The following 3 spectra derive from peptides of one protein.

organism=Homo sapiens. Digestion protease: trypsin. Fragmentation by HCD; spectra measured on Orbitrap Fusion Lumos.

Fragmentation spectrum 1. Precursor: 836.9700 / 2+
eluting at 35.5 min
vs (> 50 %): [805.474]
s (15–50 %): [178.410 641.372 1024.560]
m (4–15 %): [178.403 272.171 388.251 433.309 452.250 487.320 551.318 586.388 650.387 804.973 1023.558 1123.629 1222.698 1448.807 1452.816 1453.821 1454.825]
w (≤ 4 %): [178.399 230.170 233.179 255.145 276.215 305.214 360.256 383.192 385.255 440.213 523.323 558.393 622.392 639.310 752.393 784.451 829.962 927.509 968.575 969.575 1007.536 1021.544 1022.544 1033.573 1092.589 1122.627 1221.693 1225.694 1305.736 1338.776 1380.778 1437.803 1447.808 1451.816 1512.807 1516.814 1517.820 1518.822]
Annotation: 641.372 = y6, 1023.558 = y10, 586.388 = b3-CH4SO, 650.387 = b3, 487.320 = b2-CH4SO, 551.318 = b2, 804.973 = precursor-CH4SO++, 272.171 = y2, 452.250 = b1, 255.145 = y2-NH3, 305.214 = cleaved tag, 1122.627 = y11, 968.575 = b7-CH4SO, 1221.693 = y12, 622.392 = a3, 385.255 = y3, 523.323 = a2
Ranked matches:
1. [TMTpro]-M[Oxidation]VVPGLDGAQIPR (0.99)

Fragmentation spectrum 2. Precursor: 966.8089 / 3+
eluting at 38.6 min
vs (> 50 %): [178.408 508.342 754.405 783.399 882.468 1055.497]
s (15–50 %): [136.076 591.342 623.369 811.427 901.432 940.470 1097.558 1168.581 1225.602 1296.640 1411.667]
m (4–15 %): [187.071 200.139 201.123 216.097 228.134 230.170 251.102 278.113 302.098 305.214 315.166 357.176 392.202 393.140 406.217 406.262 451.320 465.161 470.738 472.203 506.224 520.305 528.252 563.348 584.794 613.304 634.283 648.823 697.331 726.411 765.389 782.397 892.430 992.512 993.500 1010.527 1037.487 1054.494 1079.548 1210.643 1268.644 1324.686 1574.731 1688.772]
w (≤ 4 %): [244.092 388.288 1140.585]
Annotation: 783.399 = y4, 1055.497 = b8, 508.342 = y2, 754.405 = b5, 882.468 = y5, 1097.558 = y7, 591.342 = b4, 1168.581 = b9, 623.369 = y3, 940.470 = b7, 1411.667 = b12, 1225.602 = b10, 1296.640 = b11, 136.076 = immonium Y, 811.427 = b6, 1010.527 = y6, 302.098 = int. GED, 451.320 = y1, 406.262 = b1, 1210.643 = y8, 993.500 = y6-NH3, 465.161 = int. YGED, 278.113 = int. YN, 1574.731 = b13, 357.176 = int. DLGA, 200.139 = int. NL-CO, 216.097 = int. SQ, 1688.772 = b14, 520.305 = b3, 305.214 = cleaved tag, 1324.686 = y9, 393.140 = int. DYN, 315.166 = int. NLS, 726.411 = a5, 506.224 = int. DYNL, 563.348 = a4, 228.134 = int. NL, 765.389 = y4-H2O, 201.123 = int. LS, 1268.644 = a11, 1037.487 = b8-H2O, 187.071 = int. GE, 1079.548 = y7-H2O, 992.512 = y6-H2O, 392.202 = y4++, 244.092 = int. GAD, 1140.585 = a9
Ranked matches:
1. [TMTpro]-TGGAYGEDLGADYNLSQVC[Carbamidomethyl]DGK[TMTpro] (0.99)

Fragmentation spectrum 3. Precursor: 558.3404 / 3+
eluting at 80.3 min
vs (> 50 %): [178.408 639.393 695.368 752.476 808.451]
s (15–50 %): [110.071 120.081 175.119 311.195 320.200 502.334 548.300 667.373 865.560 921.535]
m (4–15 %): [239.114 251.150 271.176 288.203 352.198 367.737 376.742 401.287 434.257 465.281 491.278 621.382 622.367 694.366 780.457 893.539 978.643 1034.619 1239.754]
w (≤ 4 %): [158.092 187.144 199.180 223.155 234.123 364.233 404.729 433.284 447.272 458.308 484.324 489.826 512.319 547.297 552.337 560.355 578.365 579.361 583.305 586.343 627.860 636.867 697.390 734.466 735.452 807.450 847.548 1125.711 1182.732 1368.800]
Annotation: 695.368 = b4, 808.451 = b5, 639.393 = y5, 752.476 = y6, 502.334 = y4, 548.300 = b3, 865.560 = y7, 921.535 = b6, 320.200 = y5++, 120.081 = immonium F, 110.071 = immonium H, 175.119 = y1, 667.373 = a4, 311.195 = y5-H2O++, 1034.619 = b7, 401.287 = y3, 780.457 = a5, 1239.754 = y11, 978.643 = y8, 621.382 = y5-H2O, 251.150 = int. LH, 434.257 = b1, 239.114 = int. HT, 288.203 = y2, 622.367 = y5-NH3, 367.737 = y6-H2O++, 376.742 = y6++, 352.198 = int. LHT, 893.539 = a6, 465.281 = int. LLHT, 491.278 = b2, 271.176 = y2-NH3, 734.466 = y6-H2O, 433.284 = y7++, 484.324 = y4-H2O, 158.092 = y1-NH3, 1125.711 = y9, 223.155 = int. LH-CO, 364.233 = int. LLH, 586.343 = b8++, 552.337 = precursor-H2O+++, 1182.732 = y10, 636.867 = b9++, 847.548 = y7-H2O, 735.452 = y6-NH3, 627.860 = b9-H2O++, 489.826 = y8++
Ranked matches:
1. [TMTpro]-EGGFLLLHTLLR (0.99)

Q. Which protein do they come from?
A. Fatty acid synthase (FASN, P49327).